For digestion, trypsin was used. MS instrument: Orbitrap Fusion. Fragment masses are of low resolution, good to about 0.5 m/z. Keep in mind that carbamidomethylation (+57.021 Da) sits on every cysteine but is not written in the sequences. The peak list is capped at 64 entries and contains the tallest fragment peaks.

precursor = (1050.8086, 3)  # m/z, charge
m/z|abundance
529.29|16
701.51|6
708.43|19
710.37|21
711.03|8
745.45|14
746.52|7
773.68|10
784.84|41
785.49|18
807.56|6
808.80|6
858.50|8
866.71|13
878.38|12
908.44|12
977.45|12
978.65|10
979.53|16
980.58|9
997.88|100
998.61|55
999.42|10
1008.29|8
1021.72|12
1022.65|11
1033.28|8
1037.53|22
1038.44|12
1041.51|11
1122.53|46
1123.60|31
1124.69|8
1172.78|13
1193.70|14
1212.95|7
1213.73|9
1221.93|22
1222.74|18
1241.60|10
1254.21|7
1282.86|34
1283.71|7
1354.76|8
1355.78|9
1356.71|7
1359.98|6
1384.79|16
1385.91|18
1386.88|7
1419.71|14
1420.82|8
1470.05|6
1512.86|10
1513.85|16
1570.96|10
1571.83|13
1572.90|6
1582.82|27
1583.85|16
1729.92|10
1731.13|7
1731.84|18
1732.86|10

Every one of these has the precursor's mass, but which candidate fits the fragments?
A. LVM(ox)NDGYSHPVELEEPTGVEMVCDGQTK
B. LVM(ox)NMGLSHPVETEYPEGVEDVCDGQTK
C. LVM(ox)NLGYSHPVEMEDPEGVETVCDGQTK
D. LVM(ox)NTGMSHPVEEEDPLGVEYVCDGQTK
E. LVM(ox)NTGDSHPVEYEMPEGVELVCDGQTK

It's C: LVM(ox)NLGYSHPVEMEDPEGVETVCDGQTK.

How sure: high
Other possibilities: LVMNLGYSHPVEM(ox)EDPEGVETVCDGQTK, very low
Ions assigned (first sequence):
708.43	y6
710.37	y13(2+)
866.71	b15(2+)
908.44	y8
979.53	b17(2+)
1008.29	b18(2+)
1037.53	y9
1038.44	y9+i
1172.78	b21(2+) or y21(2+)
1193.70	y11
1254.21	y22(2+)
1282.86	y23(2+)
1359.98	b24(2+)
1419.71	y13
1420.82	y13+i
1731.84	b15
1732.86	b15+i